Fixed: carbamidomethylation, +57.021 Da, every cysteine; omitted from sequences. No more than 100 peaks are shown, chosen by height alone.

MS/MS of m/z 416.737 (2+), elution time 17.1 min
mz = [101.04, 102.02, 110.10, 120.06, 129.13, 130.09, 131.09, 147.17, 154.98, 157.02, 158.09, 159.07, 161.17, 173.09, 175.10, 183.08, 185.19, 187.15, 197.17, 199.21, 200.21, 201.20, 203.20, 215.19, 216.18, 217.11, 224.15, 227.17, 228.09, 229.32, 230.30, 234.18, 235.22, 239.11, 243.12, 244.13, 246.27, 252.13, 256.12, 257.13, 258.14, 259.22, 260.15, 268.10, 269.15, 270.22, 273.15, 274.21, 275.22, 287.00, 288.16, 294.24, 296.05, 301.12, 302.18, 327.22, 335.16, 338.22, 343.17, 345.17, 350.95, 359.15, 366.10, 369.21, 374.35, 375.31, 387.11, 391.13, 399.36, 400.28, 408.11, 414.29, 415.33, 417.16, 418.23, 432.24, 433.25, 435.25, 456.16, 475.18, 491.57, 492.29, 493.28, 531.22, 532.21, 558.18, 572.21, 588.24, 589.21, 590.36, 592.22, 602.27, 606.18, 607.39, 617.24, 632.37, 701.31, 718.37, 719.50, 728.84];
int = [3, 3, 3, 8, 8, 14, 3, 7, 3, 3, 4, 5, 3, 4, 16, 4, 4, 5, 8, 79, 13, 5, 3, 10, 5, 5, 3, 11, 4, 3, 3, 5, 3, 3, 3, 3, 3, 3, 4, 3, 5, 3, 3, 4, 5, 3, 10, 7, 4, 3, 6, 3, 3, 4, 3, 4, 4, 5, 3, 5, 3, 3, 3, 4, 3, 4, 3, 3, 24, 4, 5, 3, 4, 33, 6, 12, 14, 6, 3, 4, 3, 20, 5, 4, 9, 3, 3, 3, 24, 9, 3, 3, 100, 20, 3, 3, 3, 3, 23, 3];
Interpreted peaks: y1 = 175.10 | y2 = 338.22 | y3 = 435.25 | y4 = 492.29 | y5 = 606.18 | y6 = 719.50 | b2 = 227.17 | y1-17 = 158.09 | y5-17 = 589.21 | a2 = 199.21 | y4 M+1 = 493.28 | y5-17 M+1 = 590.36
Assignment: LINGPYR
Certainty: confident
PTMs: none
Formula: C38H61N11O10
Calculated monoisotopic mass: 831.4603 Da
Share of listed intensity explained: 40%
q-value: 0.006
Taxon: Homo sapiens
Measured neutral mass: 831.459 Da
Residues the ladder does not order: none

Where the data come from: Organisms in this study: Homo sapiens and Human coronavirus OC43. Recorded for this sample: strain: HEK293; material: cells. Protease for the digest: trypsin. The measurements used Orbitrap Fusion Lumos as the mass spectrometer and HCD for fragmentation. Fragment masses are of low resolution, good to about 0.5 m/z.